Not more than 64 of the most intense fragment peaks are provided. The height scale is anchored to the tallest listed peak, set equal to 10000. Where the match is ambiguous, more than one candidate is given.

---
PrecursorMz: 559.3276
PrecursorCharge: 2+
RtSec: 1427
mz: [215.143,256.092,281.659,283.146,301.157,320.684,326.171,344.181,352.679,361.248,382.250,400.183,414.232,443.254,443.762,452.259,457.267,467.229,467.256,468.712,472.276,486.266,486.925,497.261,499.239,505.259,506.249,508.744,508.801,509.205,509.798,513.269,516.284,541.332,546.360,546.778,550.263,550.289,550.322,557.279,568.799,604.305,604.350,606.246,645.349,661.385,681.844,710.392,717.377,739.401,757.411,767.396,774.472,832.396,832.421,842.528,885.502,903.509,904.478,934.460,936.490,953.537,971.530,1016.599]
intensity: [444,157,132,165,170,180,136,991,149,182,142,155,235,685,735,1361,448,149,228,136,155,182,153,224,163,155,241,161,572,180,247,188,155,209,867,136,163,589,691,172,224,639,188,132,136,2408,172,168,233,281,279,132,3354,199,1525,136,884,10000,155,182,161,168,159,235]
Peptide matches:
1. TIELDGKTIK (99%)
Explained intensity: 71%
Marked peaks:
903.509	y8
774.472	y7
661.385	y6
452.259	y8^2
344.181	b3
885.502	y8-H2O
546.360	y5
550.322	precursor-H2O^2
443.254	y8-H2O^2
508.801	y9^2
457.267	b4
215.143	b2
739.401	b7-H2O
757.411	b7
414.232	LDGK internal
1016.599	y9
361.248	y3
486.266	b9^2
953.537	b9-H2O
971.530	b9
326.171	b3-H2O

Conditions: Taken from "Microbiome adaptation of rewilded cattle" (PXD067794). Sample species: Bos taurus. The study examines the gut microbiome of a herd of rewilded cattle foraging on forest plants, grasses and seaweeds, using metagenomics, metaproteomics and plant DNA sequencing. Faecal samples from one collection period were analysed by metaproteomics to see which forages are digested and how microbial functions look. Sample conditions: material: feces; setting: rewilded free-ranging herd, forest and coastal foraging; extract: microbial cell protein, in-gel tryptic digest. Proteins were proteolysed with trypsin. The instrument in this experiment was timsTOF Pro.